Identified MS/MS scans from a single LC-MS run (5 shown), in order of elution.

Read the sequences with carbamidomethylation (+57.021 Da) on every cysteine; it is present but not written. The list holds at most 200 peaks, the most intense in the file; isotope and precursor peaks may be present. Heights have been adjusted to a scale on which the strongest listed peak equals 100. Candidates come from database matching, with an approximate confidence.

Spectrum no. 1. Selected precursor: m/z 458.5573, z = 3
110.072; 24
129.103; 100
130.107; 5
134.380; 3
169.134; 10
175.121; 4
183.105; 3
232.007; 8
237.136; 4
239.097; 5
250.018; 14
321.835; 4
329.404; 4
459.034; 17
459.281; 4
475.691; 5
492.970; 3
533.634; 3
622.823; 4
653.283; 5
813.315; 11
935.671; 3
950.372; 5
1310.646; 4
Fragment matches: y1 at 175.121, y5 at 653.283, y6 at 813.315, y7 at 950.372, y7^2 at 475.691, H immonium at 110.072
Peptide: VKPVHCFNCGR
Probability: 0.90
Mass error: +0.6 ppm
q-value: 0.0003
Order not fixed by the main ion series: V1-V4, F7-G10

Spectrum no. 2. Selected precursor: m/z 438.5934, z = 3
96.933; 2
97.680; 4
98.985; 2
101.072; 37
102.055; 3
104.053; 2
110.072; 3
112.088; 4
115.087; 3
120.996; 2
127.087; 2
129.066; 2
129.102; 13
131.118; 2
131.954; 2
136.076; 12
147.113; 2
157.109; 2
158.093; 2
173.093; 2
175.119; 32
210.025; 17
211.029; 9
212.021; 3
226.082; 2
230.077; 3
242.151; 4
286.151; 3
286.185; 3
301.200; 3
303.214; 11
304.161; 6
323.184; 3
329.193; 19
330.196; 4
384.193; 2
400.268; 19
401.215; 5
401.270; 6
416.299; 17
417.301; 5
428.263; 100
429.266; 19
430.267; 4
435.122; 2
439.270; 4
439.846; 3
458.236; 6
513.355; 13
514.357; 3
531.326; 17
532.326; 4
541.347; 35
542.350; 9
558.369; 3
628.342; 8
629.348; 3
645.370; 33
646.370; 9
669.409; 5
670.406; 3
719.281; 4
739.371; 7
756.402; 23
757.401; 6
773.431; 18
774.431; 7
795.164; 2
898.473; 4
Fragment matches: y1 at 175.119, y2 at 303.214, y3 at 416.299, y4 at 531.326, y5 at 645.370, y6 at 773.431, b3 at 329.193, b4 at 428.263, b5 at 541.347, b6 at 669.409, b8 at 898.473, y1-18 at 157.109, y1-17 at 158.093, y2-17 at 286.185, y5-17 at 628.342, y6-17 at 756.402, a3 at 301.200, a4 at 400.268, a5 at 513.355, internal-TA at 173.093, internal-ND at 230.077, internal-IQ at 242.151, Q immonium at 101.072, R-17 immonium at 112.088, b3 13C at 330.196, a4 13C at 401.270, y3 13C at 417.301, b4 13C at 429.266, b4 13C2 at 430.267, a5 13C at 514.357, y4 13C at 532.326, b5 13C at 542.350, y5-17 13C at 629.348, y5 13C at 646.370, y6-17 13C at 757.401, y6 13C at 774.431
Peptide: RTAVIQNDLKR
Probability: 0.99
Mass error: +0.6 ppm
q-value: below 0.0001
Taxon: Leishmania tarentolae
Order not fixed by the main ion series: R1-A3

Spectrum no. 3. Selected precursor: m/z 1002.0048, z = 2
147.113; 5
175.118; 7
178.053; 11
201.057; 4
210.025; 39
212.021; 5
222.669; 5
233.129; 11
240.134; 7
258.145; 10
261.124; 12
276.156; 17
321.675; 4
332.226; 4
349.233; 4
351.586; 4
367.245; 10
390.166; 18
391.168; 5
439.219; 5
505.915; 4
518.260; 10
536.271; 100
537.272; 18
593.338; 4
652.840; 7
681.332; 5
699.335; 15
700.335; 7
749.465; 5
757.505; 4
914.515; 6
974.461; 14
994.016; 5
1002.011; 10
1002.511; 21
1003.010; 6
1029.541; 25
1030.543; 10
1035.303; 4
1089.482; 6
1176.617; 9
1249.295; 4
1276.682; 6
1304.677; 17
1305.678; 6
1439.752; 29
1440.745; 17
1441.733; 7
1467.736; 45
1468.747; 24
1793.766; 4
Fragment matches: y1 at 147.113, y2 at 276.156, y3 at 439.219, y4 at 536.271, y5 at 699.335, y7 at 974.461, y8 at 1089.482, b3 at 367.245, b5 at 593.338, b8 at 914.515, b9 at 1029.541, b10 at 1176.617, b11 at 1304.677, b11^2 at 652.840, b12 at 1467.736, y2-18 at 258.145, y4-18 at 518.260, y5-18 at 681.332, b3-18 at 349.233, a11 at 1276.682, prec^2 at 1002.011, internal-YP-28 at 233.129, internal-YP at 261.124, internal-PYE at 390.166, internal-PYE 13C at 391.168, y4 13C at 537.272, y5 13C at 700.335, prec^2 13C at 1002.511, prec^2 13C2 at 1003.010, b9 13C at 1030.543, b11 13C at 1305.678, b12 13C at 1468.747
Peptide: LPRPEALHDFQYPYEK
Probability: 0.99
Mass error: +0.1 ppm
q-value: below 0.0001
Taxon: Leishmania tarentolae
Order not fixed by the main ion series: L1-R3, P4-E5, A6-H8

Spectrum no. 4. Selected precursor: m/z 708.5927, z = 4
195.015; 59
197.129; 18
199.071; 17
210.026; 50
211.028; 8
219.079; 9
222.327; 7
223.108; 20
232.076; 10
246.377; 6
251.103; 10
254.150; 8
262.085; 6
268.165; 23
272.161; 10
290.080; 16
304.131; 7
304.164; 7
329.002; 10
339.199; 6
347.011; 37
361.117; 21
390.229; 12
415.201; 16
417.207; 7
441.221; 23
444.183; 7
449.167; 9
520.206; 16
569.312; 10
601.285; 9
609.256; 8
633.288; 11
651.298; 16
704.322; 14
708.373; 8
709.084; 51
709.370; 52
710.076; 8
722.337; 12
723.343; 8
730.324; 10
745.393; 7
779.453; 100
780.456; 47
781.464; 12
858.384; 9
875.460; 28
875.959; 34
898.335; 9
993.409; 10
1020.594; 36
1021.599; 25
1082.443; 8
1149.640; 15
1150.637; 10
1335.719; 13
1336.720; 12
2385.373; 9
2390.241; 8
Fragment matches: y2 at 304.164, y3 at 441.221, y4 at 569.312, y6 at 779.453, y6^2 at 390.229, y9 at 1020.594, y10 at 1149.640, y11 at 1335.719, y15^2 at 875.460, b3 at 272.161, b6 at 651.298, b7 at 722.337, b10 at 1082.443, b3-18 at 254.150, b6-18 at 633.288, b7-18 at 704.322, internal-PV at 197.129, internal-AM(+15.99) at 219.079, internal-SY-28 at 223.108, internal-AC at 232.076, internal-SY at 251.103, internal-CE-28 at 262.085, internal-APV at 268.165, internal-CE at 290.080, internal-ACE at 361.117, internal-PVAM(+15.99) at 415.201, internal-PVAM(+15.99)W at 601.285, internal-PVAM(+15.99)WE at 730.324, b7 13C at 723.343, y6 13C at 780.456, y6 13C2 at 781.464, y15^2 13C at 875.959, y9 13C at 1021.599, y10 13C at 1150.637, y11 13C at 1336.720
Peptide: IASYTDACEAPVAM(+15.99)WEGAIPLKHER
Probability: 0.90
Mass error: -0.1 ppm
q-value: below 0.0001
Taxon: Leishmania tarentolae
Order not fixed by the main ion series: I1-S3, Y4-D6, C8-A10, P11-M14, G17-I19, P20-L21, E24-R25

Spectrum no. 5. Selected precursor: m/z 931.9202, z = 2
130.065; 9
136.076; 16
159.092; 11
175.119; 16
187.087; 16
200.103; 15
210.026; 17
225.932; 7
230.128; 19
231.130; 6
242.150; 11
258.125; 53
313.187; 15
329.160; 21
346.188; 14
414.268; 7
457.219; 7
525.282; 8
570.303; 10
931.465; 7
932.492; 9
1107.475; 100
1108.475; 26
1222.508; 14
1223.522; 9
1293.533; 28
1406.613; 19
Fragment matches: y1 at 175.119, y9 at 1107.475, y10 at 1222.508, y11 at 1293.533, y12 at 1406.613, b2 at 258.125, b3 at 329.160, b4 at 457.219, b5 at 570.303, a2 at 230.128, internal-AQ at 200.103, internal-QL at 242.150, internal-AQL at 313.187, W immonium at 159.092, a2 13C at 231.130, y9 13C at 1108.475, y10 13C at 1223.522
Peptide: AWAQLADPETGCAWMR
Probability: 0.90
Mass error: +1.0 ppm
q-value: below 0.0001
Taxon: Leishmania tarentolae
Order not fixed by the main ion series: A1-W2, P8-M15

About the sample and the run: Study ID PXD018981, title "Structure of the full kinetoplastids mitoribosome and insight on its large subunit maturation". The study covers Leishmania tarentolae and Trypanosoma cruzi cruzi. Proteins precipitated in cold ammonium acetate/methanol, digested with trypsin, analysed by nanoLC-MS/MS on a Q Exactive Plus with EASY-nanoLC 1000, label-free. Protein digestion was performed with trypsin.